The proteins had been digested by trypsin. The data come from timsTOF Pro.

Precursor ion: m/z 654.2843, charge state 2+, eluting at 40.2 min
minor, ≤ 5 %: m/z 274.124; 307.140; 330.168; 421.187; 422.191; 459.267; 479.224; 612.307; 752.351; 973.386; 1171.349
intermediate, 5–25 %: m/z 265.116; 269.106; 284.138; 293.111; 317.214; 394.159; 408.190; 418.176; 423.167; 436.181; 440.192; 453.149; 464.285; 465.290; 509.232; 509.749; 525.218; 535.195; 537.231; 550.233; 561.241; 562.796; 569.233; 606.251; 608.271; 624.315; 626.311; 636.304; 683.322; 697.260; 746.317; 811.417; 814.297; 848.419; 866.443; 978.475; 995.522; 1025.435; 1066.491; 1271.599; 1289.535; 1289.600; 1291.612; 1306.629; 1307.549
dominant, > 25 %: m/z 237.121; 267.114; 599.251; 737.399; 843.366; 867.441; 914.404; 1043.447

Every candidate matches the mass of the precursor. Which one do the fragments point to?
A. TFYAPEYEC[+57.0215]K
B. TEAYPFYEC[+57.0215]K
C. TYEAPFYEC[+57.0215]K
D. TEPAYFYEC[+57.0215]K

Answer: C (TYEAPFYEC[+57.0215]K). Tally of matched b and y ions: 3 for A, 6 for B, 10 for C and 4 for D.

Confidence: near certain, 99%
Matched peaks: y2 +C[+57.0215]K at 307.140 | y3 +E at 436.181 | y4 +Y at 599.251 | y5 +F at 746.317 | y6 +P at 843.366 | y6++ at 422.191 | y7 +A at 914.404 | y8 +E at 1043.447 | b2 +TY at 265.116 | b3 +E at 394.159 | y3-H2O at 418.176 | y8-H2O at 1025.435 | a2 at 237.121 | precursor at 1307.549 | internal PFY at 408.190 | internal APFY at 479.224 | internal PFYE at 537.231 | internal PFYEC[+57.0215] at 697.260